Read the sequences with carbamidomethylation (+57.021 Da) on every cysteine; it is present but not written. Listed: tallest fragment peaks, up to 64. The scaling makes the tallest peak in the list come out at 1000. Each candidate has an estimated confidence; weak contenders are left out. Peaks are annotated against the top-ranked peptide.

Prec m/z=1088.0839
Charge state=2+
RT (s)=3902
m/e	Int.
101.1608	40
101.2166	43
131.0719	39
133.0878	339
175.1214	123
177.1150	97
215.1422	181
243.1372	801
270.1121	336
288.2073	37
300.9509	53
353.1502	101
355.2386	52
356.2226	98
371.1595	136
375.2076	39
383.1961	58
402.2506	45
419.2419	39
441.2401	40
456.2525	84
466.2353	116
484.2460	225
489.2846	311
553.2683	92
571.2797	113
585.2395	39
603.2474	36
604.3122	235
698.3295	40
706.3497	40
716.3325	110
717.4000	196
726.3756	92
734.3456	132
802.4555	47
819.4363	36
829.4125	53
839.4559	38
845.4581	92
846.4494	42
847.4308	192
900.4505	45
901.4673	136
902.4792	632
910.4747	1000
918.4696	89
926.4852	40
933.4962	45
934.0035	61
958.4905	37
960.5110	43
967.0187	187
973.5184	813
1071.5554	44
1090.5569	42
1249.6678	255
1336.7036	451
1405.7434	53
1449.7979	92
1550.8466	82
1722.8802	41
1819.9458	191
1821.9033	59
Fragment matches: 175.1214 = y1; 215.1422 = a2; 243.1372 = b2; 270.1121 = int. PGD; 288.2073 = y2; 356.2226 = b3; 371.1595 = int. PGDT; 383.1961 = int. IPGD; 402.2506 = y3; 484.2460 = int. PGDTL; 489.2846 = y4; 571.2797 = int. PGDTLS; 604.3122 = y5; 717.4000 = y6; 726.3756 = b7; 839.4559 = b8; 845.4581 = y7; 901.4673 = y17-H2O^2+; 902.4792 = y8; 910.4747 = y17^2+; 967.0187 = y18^2+; 973.5184 = y9; 1071.5554 = b10-H2O; 1249.6678 = y11; 1336.7036 = y12; 1449.7979 = y13; 1550.8466 = y14; 1722.8802 = y16; 1819.9458 = y17
What it could be: {"LEIPGDTLSYIAGQIDSNIR": "almost certain"}
Mods: none; Molecular formula: C95H155N25O33; Theoretical neutral mass: 2174.1219 Da; Mass error: +14.4 ppm; Intensity explained: 74%; Neutral mass: 2174.153 Da

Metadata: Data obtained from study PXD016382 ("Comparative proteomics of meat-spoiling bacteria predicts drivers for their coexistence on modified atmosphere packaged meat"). Experimental condition: material: bacterial cells; medium: meat simulation medium; time: exponential growth phase. Proteolysis was carried out with trypsin. Spectra from Q Exactive HF-X, fragmentation method HCD.